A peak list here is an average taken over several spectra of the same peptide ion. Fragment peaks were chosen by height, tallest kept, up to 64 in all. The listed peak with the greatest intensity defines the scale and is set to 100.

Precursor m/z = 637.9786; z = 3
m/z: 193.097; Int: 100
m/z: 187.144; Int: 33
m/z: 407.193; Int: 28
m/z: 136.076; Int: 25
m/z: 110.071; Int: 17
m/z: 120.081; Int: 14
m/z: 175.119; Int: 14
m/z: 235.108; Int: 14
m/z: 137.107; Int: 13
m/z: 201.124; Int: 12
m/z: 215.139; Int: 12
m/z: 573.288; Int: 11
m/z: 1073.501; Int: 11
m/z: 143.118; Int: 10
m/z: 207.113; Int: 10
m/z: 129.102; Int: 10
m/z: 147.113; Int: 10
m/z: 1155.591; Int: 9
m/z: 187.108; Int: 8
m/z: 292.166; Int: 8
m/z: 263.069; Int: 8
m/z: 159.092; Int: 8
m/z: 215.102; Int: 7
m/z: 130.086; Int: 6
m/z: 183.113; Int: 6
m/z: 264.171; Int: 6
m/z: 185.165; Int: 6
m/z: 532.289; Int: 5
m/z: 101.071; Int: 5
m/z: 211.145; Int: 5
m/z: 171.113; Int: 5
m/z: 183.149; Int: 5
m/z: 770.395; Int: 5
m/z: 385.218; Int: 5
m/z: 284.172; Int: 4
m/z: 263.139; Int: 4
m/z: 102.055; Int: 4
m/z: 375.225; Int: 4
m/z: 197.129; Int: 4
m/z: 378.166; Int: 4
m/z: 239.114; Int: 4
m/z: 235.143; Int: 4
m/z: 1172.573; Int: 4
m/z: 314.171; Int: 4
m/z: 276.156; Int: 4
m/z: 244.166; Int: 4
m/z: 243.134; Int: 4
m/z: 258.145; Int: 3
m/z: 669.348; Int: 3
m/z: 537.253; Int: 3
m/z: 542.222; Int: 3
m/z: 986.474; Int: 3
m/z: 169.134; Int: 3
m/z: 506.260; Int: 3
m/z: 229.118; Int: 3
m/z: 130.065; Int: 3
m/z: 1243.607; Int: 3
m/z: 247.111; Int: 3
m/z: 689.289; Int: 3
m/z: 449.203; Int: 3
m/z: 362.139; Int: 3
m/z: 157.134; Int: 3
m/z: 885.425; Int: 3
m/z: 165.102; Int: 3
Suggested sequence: LGVDVYAVSTDTHFTHK, carrying a sodium ion in place of a proton (+21.982 Da) at an undetermined site, probability 0.99
Annotation:
110.07,imm(H)
120.08,imm(F)
129.10,y1-H2O+
130.09,y1-NH3+
136.08,imm(Y)
143.12,a2+
147.11,y1+
171.11,b2+
258.15,internal AVS
284.17,y2+
385.22,y3+
407.19,b4+
506.26,b5+
532.29,y4+
537.25,y9++
770.40,y6+
885.43,y7+
986.47,y8+
1073.50,y9+
1172.57,y10+

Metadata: Species sampled: Escherichia coli. Acquired with HCD fragmentation.